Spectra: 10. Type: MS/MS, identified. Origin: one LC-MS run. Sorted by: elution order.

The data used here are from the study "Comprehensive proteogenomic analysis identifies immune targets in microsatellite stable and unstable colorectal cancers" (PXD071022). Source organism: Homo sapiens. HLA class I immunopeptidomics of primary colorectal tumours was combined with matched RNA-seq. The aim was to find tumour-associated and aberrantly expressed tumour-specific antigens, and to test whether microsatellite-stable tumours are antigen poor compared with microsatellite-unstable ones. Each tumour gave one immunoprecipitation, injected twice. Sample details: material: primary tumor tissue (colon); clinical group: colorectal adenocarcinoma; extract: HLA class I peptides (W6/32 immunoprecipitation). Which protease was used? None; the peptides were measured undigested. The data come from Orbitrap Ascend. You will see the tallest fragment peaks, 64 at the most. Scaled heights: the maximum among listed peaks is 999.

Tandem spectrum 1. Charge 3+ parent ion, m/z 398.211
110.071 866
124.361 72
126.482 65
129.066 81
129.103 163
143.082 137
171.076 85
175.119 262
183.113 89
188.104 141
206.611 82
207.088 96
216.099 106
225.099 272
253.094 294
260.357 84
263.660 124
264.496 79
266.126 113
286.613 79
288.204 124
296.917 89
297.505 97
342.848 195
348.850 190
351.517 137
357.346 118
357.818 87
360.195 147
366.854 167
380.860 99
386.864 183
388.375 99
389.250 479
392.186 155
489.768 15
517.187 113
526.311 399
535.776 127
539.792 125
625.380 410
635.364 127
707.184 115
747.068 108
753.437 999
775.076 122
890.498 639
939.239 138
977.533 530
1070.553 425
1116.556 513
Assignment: NTSHQVHTLR
Est. probability: 99%
Not ruled out: -
Elemental formula: C49H81N19O16 | Explained intensity: 56% | Cleavages seen: 9 of 9 | Species: Homo sapiens | Residues whose order the peaks leave open: none
Ions assigned: 175.119 is y1, 288.204 is y2, 389.250 is y3, 526.311 is y4, 263.660 is y4^2+, 625.380 is y5, 753.437 is y6, 890.498 is y7, 297.505 is y7^3+, 977.533 is y8, 539.792 is y9^2+, 360.195 is y9^3+, 216.099 is b2, 188.104 is a2, 207.088 is int. SH-18, 225.099 is int. SH, 266.126 is int. HQ, 110.071 is imm. H

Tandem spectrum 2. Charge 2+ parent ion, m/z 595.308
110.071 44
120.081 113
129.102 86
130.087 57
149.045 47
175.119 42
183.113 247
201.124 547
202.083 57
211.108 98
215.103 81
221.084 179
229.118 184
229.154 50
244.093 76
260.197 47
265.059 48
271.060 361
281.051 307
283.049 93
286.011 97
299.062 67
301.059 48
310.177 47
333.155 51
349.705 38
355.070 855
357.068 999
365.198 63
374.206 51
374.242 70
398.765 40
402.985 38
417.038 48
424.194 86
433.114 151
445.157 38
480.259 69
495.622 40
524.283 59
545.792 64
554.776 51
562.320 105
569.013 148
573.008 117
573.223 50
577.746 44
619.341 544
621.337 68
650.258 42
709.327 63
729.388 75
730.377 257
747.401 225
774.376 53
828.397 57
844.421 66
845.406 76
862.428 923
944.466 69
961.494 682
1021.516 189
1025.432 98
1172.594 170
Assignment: EVVDQGSTNLK
Est. probability: 99%
Not ruled out: -
Elemental formula: C49H84N14O20 | Explained intensity: 44% | Cleavages seen: 7 of 10 | Species: Homo sapiens | Residues whose order the peaks leave open: E1-V2, S7-T8, L10-K11
Ions assigned: 260.197 is y2, 374.242 is y3, 562.320 is y5, 619.341 is y6, 310.177 is y6^2+, 747.401 is y7, 374.206 is y7^2+, 862.428 is y8, 961.494 is y9, 229.118 is b2, 129.102 is y1-18, 130.087 is y1-17, 729.388 is y7-18, 730.377 is y7-17, 365.198 is y7-18^2+, 844.421 is y8-18, 845.406 is y8-17, 944.466 is y9-17, 211.108 is b2-18, 201.124 is a2, 215.103 is int. VD, 244.093 is int. DQ

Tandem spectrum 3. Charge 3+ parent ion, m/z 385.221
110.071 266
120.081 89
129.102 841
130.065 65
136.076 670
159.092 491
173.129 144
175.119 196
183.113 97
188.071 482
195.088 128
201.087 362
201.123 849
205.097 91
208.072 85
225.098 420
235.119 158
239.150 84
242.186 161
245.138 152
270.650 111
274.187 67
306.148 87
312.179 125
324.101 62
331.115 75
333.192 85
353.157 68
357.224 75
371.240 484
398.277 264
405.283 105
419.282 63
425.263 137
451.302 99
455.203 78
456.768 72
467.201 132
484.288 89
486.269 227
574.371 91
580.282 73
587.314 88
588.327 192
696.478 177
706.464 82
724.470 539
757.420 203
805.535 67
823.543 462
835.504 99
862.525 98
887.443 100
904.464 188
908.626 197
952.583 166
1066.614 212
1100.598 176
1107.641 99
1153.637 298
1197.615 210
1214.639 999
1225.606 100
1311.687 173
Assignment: SHQNLKLKW
Est. probability: 90%
Not ruled out: -
Elemental formula: C53H84N16O13 | Explained intensity: 15% | Cleavages seen: 7 of 8 | Species: Homo sapiens | Residues whose order the peaks leave open: K6-L7
Ions assigned: 205.097 is y1, 333.192 is y2, 574.371 is y4, 1066.614 is y8, 225.098 is b2, 353.157 is b3, 467.201 is b4, 580.282 is b5, 456.768 is y7-17^2+, 110.071 is imm. H, 159.092 is imm. W
Probable second peptide in the scan: DLPNNRELYIHR (4+, m/z 385.71): 175.119 is y1, 312.179 is y2, 425.263 is y3, 588.327 is y4, 1100.598 is y8, 1214.639 is y9, 1311.687 is y10

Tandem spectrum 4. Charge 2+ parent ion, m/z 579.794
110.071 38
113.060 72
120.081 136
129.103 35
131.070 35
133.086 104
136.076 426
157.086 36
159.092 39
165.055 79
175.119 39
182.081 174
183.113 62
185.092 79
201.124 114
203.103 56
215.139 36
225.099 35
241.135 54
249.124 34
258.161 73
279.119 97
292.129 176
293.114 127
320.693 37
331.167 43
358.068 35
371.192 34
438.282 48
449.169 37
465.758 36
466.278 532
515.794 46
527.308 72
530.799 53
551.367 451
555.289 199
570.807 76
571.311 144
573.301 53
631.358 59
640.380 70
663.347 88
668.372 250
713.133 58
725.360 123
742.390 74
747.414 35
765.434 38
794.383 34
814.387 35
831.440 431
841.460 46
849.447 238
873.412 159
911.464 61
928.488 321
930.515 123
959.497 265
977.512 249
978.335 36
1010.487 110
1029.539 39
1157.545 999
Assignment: ETSVRIYQY
Est. probability: 99%
Not ruled out: -
Elemental formula: C52H79N13O17 | Explained intensity: 41% | Cleavages seen: 7 of 8 | Species: Homo sapiens | Residues whose order the peaks leave open: I6-Y7
Ions assigned: 182.081 is y1, 742.390 is y5, 841.460 is y6, 928.488 is y7, 1029.539 is y8, 573.301 is b5, 849.447 is b7, 977.512 is b8, 292.129 is y2-18, 293.114 is y2-17, 725.360 is y5-17, 911.464 is y7-17, 555.289 is b5-18, 668.372 is b6-18, 831.440 is b7-18, 959.497 is b8-18, 203.103 is a2, 136.076 is imm. Y

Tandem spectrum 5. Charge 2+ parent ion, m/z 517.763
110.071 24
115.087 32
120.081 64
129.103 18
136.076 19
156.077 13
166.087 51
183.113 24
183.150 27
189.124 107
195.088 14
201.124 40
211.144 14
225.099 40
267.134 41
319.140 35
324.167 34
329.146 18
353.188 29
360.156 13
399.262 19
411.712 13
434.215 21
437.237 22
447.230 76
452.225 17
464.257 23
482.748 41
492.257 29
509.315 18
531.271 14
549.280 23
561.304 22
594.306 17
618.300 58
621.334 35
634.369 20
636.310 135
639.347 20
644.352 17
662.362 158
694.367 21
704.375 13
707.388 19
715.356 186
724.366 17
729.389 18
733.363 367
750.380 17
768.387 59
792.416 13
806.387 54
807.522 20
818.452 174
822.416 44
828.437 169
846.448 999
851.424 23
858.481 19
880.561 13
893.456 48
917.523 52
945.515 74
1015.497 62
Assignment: SHVTTIETF
Est. probability: 90%
Not ruled out: -
Elemental formula: C46H71N11O16 | Explained intensity: 11% | Cleavages seen: 5 of 8 | Species: Homo sapiens | Residues whose order the peaks leave open: S1-H2, T4-I6
Ions assigned: 166.087 is y1, 267.134 is y2, 225.099 is b2, 324.167 is b3, 639.347 is b6, 768.387 is b7, 792.416 is y7-18, 621.334 is b6-18, 750.380 is b7-18, 851.424 is b8-18, 110.071 is imm. H, 120.081 is imm. F

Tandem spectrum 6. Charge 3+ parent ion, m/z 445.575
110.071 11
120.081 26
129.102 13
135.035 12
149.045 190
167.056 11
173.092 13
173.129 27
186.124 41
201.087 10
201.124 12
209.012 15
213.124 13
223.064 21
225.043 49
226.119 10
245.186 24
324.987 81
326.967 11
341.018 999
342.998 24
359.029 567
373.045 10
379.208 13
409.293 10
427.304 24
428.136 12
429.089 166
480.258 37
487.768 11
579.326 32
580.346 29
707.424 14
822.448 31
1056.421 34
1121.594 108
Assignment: NVAEVDKVTGRF
Est. probability: 90%
Not ruled out: -
Elemental formula: C58H95N17O19 | Explained intensity: 11% | Cleavages seen: 6 of 11 | Species: Homo sapiens | Residues whose order the peaks leave open: N1-V2, A3-V5, G10-F12
Ions assigned: 379.208 is y3, 480.258 is y4, 579.326 is y5, 707.424 is y6, 822.448 is y7, 1121.594 is y10, 186.124 is a2, 120.081 is imm. F

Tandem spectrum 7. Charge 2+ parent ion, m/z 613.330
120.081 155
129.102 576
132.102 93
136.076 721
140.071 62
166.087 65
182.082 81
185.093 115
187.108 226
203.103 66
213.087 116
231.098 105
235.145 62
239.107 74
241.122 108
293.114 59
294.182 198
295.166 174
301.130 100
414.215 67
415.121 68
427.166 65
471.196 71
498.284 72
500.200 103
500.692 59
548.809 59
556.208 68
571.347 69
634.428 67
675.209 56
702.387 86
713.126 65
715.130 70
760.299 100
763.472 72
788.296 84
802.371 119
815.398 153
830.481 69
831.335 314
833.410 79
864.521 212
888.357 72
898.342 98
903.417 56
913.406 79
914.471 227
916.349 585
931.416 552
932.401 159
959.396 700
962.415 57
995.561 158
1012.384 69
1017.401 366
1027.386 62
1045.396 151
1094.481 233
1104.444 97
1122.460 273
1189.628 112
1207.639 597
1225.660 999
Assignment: ETMTEKLVKF
Est. probability: 99%
Not ruled out: -
Elemental formula: C55H92N12O17S | Explained intensity: 25% | Cleavages seen: 8 of 9 | Species: Homo sapiens | Residues whose order the peaks leave open: K6-L7
Ions assigned: 166.087 is y1, 294.182 is y2, 634.428 is y5, 763.472 is y6, 864.521 is y7, 995.561 is y8, 498.284 is y8^2+, 548.809 is y9^2+, 231.098 is b2, 833.410 is b7, 213.087 is b2-18, 815.398 is b7-18, 914.471 is b8-18, 203.103 is a2, 1225.660 is parent, 120.081 is imm. F

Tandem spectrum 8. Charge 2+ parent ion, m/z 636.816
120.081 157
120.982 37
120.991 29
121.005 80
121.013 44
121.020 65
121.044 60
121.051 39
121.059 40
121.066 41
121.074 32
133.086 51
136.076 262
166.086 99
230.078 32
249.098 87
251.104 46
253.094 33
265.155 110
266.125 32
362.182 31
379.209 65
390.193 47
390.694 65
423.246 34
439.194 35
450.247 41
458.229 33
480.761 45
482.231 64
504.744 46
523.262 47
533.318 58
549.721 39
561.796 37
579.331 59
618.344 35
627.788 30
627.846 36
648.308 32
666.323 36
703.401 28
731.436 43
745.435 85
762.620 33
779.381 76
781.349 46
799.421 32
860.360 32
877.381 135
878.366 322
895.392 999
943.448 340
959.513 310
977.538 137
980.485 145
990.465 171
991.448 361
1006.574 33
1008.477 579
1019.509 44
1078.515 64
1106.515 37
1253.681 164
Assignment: QHIATDDNLVF
Est. probability: 99%
Not ruled out: -
Elemental formula: C56H85N15O19 | Explained intensity: 55% | Cleavages seen: 8 of 10 | Species: Homo sapiens | Residues whose order the peaks leave open: Q1-H2, T5-D6
Ions assigned: 166.086 is y1, 265.155 is y2, 266.125 is b2, 379.209 is b3, 450.247 is b4, 666.323 is b6, 781.349 is b7, 895.392 is b8, 1008.477 is b9, 504.744 is b9^2+, 249.098 is b2-17, 362.182 is b3-17, 648.308 is b6-18, 877.381 is b8-18, 878.366 is b8-17, 439.194 is b8-18^2+, 990.465 is b9-18, 991.448 is b9-17, 980.485 is a9, 230.078 is int. DN, 120.081 is imm. F

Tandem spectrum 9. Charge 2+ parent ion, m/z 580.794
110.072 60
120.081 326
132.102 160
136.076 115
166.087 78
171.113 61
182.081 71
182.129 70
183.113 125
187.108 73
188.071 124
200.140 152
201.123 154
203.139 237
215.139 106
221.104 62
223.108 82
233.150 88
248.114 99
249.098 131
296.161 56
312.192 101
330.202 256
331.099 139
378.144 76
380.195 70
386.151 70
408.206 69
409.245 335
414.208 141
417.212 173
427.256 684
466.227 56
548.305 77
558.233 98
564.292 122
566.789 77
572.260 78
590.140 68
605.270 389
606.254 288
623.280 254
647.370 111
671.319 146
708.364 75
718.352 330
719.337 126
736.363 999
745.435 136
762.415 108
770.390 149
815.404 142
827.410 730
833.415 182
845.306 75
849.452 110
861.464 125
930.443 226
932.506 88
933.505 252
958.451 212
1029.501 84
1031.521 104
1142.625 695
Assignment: THM[+15.9949]TAIVGMAL
Est. probability: 99%
Not ruled out: -
Elemental formula: C49H85N13O15S2 | Explained intensity: 18% | Cleavages seen: 7 of 10 | Species: Homo sapiens | Residues whose order the peaks leave open: T1-M3, T4-A5
Ions assigned: 132.102 is y1, 203.139 is y2, 386.151 is b3, 558.233 is b5, 671.319 is b6, 770.390 is b7, 827.410 is b8, 414.208 is b8^2+, 958.451 is b9, 221.104 is b2-18, 110.072 is imm. H

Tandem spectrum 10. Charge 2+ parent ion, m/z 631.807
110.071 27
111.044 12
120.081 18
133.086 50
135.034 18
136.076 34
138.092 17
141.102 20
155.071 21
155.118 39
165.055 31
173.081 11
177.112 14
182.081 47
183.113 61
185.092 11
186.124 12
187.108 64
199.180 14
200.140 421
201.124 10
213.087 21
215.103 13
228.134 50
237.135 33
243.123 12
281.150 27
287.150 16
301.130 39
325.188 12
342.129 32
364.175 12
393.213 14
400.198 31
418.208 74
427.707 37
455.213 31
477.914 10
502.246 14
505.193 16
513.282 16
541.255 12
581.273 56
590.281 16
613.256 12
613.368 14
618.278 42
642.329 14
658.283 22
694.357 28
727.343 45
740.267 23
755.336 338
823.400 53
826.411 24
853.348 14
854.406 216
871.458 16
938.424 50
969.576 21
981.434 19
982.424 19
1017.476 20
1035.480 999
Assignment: NLPDEIYHVY
Est. probability: 99%
Not ruled out: -
Elemental formula: C59H83N13O18 | Explained intensity: 71% | Cleavages seen: 8 of 9 | Species: Homo sapiens | Residues whose order the peaks leave open: N1-L2
Ions assigned: 182.081 is y1, 281.150 is y2, 418.208 is y3, 581.273 is y4, 694.357 is y5, 823.400 is y6, 938.424 is y7, 1035.480 is y8, 228.134 is b2, 325.188 is b3, 400.198 is y3-18, 1017.476 is y8-18, 200.140 is a2, 185.092 is int. PD-28, 213.087 is int. PD, 237.135 is int. HV, 301.130 is int. YH, 342.129 is int. PDE, 455.213 is int. LPDE, 513.282 is int. IYHV, 618.278 is int. PDEIY, 755.336 is int. PDEIYH, 110.071 is imm. H, 136.076 is imm. Y